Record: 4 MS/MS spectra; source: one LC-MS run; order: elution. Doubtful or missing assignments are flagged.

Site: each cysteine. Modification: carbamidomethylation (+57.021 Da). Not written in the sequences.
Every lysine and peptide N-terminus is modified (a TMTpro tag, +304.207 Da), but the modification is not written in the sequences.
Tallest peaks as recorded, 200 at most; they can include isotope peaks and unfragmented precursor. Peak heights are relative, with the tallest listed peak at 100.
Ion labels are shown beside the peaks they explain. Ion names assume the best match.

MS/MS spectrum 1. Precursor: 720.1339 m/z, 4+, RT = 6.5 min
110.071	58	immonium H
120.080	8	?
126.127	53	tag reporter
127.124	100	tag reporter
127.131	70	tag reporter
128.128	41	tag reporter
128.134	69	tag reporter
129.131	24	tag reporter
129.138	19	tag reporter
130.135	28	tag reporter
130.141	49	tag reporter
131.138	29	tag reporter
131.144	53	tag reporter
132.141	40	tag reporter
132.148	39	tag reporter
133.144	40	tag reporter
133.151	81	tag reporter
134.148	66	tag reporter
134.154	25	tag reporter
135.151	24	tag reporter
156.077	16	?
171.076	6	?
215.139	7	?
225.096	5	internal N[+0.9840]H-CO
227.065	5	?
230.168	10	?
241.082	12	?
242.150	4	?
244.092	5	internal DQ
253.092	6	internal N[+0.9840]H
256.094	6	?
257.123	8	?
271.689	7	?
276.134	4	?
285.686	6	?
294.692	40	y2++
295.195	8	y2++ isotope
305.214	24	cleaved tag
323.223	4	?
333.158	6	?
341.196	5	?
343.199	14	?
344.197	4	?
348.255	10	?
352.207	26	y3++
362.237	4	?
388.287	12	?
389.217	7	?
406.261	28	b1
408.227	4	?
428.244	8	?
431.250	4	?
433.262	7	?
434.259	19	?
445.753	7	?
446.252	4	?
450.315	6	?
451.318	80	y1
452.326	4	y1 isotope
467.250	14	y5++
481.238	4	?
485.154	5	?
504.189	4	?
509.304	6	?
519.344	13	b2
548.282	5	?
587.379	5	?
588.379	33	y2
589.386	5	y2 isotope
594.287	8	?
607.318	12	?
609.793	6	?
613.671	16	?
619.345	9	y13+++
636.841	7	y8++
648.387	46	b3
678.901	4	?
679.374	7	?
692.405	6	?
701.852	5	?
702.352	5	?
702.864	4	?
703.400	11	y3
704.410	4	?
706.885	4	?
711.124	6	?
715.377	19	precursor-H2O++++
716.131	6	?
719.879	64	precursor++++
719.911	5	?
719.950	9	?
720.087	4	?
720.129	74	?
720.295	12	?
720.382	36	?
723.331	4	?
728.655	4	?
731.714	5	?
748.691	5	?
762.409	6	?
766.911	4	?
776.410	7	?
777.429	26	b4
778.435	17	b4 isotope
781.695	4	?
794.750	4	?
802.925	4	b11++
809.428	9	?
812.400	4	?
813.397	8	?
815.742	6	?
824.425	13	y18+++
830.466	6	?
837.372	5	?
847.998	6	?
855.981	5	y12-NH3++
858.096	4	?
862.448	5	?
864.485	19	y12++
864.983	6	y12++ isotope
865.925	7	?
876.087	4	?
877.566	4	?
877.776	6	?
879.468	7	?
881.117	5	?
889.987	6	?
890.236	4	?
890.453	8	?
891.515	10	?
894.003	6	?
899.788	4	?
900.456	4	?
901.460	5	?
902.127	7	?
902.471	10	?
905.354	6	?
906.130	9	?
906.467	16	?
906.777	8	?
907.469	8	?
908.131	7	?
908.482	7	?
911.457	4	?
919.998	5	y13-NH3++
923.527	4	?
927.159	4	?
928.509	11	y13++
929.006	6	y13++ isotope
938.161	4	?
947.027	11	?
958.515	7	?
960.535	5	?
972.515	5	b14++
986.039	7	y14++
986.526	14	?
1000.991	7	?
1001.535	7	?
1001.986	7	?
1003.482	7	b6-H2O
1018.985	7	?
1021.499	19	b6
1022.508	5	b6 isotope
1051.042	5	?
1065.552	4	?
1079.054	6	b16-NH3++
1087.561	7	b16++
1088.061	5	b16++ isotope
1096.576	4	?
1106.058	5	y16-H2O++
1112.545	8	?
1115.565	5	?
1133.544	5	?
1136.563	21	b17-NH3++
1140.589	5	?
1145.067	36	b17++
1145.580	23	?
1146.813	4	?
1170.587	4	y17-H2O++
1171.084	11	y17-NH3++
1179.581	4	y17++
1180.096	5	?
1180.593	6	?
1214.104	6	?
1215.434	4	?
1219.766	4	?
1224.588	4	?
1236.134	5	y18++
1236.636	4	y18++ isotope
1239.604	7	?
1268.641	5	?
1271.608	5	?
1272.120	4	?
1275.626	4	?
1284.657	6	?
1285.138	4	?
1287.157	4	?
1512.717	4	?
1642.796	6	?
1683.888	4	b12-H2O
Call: TLEEEDQSIVRPLETEN[+0.9840]HK at M+1
Estimated probability: 0.90

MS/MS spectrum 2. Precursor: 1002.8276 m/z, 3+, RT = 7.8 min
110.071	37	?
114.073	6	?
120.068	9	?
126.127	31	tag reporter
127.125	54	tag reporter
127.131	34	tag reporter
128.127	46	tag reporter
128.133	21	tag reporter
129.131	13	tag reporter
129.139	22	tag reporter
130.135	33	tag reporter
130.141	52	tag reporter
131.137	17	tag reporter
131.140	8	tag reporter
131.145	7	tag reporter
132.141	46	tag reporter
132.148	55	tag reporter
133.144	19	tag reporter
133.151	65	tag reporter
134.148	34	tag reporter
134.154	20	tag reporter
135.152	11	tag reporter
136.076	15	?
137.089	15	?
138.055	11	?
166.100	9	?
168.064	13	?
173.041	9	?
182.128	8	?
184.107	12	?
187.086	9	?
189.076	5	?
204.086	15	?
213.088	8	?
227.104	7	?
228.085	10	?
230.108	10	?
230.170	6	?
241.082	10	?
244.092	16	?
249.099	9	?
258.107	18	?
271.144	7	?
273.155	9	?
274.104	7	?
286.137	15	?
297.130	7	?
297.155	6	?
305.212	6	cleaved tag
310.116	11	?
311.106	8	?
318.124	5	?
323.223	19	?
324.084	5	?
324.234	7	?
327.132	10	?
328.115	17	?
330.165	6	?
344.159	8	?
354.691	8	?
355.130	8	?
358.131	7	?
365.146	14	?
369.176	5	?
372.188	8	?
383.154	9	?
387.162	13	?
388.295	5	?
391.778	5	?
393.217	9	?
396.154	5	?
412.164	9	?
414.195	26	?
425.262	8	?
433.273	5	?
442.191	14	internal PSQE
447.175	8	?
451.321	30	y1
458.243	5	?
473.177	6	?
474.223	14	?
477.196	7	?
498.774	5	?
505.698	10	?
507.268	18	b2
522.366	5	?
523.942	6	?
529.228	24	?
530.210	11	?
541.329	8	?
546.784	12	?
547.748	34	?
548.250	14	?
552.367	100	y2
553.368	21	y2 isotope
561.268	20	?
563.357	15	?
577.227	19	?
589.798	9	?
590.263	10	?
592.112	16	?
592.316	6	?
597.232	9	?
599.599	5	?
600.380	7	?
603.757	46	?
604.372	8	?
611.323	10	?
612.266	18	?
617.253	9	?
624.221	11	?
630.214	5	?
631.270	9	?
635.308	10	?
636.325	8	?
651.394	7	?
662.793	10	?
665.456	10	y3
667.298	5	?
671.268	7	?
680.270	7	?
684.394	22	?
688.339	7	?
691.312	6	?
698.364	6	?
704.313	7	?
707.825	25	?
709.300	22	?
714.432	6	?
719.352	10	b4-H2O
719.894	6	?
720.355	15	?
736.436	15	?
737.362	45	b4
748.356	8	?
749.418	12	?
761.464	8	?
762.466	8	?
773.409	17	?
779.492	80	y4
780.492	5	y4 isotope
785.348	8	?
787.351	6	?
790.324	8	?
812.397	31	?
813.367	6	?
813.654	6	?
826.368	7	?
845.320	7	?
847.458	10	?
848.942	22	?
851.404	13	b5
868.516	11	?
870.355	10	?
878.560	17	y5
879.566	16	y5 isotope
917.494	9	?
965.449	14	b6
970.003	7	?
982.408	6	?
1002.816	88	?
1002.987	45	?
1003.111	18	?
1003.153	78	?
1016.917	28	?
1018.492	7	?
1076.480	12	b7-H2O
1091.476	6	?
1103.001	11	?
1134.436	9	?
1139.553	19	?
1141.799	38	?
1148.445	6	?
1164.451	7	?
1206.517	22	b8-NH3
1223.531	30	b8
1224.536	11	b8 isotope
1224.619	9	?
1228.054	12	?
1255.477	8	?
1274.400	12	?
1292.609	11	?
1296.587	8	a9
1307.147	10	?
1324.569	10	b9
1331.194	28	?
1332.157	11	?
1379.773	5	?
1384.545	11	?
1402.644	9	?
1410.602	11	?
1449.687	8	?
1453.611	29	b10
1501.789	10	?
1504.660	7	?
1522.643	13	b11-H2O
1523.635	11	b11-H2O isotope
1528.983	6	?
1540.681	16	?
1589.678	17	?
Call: SDETNNEETESPSQEFVNITK
Estimated probability: 0.99

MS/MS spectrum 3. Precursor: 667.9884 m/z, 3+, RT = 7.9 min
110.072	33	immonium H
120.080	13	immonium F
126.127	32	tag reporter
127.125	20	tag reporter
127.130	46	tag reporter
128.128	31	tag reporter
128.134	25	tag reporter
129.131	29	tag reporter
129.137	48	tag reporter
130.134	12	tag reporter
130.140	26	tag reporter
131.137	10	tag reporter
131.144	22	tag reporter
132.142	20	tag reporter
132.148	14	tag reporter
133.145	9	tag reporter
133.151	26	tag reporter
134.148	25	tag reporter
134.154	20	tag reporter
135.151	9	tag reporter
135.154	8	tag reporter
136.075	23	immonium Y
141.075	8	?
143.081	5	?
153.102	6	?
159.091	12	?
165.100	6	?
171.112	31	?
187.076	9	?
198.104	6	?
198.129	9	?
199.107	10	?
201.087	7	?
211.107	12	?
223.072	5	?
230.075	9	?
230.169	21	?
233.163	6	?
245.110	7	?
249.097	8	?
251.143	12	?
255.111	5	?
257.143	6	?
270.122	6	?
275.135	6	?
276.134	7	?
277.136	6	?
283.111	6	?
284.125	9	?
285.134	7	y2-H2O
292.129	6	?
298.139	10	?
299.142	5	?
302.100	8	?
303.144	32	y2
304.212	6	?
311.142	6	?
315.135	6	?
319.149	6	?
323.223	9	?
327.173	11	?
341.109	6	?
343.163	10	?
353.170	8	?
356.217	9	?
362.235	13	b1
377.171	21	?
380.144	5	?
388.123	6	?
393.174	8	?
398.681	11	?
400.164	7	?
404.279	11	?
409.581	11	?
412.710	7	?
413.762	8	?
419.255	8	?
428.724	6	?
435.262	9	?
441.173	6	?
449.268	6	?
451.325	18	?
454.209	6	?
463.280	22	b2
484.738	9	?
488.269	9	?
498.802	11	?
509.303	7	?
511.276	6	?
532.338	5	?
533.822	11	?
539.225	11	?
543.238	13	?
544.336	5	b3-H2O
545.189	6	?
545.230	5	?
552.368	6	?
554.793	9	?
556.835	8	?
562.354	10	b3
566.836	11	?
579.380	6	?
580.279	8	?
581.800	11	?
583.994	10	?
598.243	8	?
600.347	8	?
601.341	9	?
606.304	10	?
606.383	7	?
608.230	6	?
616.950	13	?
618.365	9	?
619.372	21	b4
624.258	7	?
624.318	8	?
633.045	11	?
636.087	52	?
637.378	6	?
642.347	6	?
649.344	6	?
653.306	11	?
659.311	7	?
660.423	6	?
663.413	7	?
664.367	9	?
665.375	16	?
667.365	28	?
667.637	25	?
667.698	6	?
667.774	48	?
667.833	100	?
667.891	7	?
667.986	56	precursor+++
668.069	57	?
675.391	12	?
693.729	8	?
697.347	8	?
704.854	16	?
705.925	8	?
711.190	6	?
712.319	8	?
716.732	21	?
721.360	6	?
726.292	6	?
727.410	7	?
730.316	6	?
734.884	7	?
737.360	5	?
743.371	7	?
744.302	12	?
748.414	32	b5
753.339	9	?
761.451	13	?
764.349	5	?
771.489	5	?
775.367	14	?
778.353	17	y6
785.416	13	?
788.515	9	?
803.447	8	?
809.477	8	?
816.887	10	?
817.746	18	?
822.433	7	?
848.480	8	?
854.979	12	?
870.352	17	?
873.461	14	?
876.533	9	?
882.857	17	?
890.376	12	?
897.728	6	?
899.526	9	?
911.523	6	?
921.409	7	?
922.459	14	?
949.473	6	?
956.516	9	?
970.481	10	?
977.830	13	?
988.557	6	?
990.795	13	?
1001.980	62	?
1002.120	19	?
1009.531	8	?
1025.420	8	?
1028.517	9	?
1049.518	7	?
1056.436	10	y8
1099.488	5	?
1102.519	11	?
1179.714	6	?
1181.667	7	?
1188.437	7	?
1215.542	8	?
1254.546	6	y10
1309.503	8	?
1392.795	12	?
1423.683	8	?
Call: GTVGEPTYDAEFQHF
Estimated probability: 0.80

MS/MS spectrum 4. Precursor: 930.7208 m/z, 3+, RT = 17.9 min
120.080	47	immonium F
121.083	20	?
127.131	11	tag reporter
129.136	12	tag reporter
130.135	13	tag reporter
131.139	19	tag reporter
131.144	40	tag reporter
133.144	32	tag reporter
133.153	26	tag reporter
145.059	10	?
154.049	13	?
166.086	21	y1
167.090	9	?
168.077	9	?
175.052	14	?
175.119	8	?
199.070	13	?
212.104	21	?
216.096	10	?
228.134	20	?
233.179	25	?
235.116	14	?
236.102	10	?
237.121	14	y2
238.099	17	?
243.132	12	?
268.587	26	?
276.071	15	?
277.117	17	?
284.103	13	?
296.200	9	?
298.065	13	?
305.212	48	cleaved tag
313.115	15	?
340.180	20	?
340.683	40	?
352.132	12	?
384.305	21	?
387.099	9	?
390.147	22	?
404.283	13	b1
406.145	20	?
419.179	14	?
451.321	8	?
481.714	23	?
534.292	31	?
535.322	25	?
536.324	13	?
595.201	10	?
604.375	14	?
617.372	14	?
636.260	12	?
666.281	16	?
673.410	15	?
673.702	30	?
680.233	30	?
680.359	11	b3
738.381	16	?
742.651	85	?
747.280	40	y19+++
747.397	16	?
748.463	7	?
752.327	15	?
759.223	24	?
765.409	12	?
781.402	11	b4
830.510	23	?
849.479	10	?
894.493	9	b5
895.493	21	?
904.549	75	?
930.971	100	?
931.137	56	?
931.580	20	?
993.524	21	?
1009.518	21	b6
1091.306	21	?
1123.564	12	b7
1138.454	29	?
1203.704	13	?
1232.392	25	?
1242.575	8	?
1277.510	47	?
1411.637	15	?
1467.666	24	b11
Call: VM[+15.9949]ETLDNDGDGECDFQEFMAF
Estimated probability: 0.90

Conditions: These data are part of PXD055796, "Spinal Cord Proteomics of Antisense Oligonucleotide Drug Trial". Sampled organism(s): Homo sapiens. The proteins underwent trypsin digestion. Acquired on Orbitrap Astral with HCD.